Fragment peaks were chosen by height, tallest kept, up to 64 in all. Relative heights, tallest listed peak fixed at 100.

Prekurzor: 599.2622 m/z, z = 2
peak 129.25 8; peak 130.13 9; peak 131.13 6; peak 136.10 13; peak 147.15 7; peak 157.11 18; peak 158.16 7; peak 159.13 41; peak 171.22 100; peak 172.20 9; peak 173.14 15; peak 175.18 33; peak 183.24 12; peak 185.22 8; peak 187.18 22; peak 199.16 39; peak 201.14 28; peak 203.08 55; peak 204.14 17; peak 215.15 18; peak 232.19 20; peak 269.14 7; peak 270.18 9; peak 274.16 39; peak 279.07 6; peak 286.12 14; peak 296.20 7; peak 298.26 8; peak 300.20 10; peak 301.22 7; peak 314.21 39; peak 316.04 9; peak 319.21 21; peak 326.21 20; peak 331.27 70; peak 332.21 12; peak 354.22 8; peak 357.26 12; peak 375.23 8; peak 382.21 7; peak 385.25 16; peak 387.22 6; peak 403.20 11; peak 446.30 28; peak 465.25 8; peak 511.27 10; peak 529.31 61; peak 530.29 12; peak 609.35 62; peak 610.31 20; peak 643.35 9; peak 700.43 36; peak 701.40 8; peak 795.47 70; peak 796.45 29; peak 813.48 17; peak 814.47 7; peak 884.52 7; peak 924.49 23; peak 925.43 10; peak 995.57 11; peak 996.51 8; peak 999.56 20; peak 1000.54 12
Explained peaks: y1 at 175.18, y2 at 232.19, y3 at 331.27, y4 at 446.30, y5 at 609.35, y6 at 795.47, y7 at 924.49, y8 at 995.57, b2 at 203.08, b3 at 274.16, b4 at 403.20, y2-17 at 215.15, y3-17 at 314.21, y5-18^2 at 296.20, b4-18 at 385.25, a4 at 375.23, immonium Y at 136.10, immonium W at 159.13, y5 M+1 at 610.31, y6 M+1 at 796.45, y7 M+1 at 925.43, y8 M+1 at 996.51
Proposed sequence: SDAEWYDVGR
Probability correct: 99%
Modifications: none
Formula: C52H72N14O19
Theoretical neutral mass: 1196.5098 Da
Error: +0.0 ppm
Bond coverage: 8 of 9
Neutral mass: 1196.510 Da
Cleavage: one end was not made by the enzyme
Residues the ladder does not order: S1-D2

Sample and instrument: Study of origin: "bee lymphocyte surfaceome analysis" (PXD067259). The sample analysed here came from Apis mellifera. Sample conditions: material: hemocytes; extract: cell-surface tryptic shaving peptides. Protease: trypsin. Mass spectrometer Orbitrap Exploris 240, fragmentation HCD. Fragment tolerance: 0.5 m/z.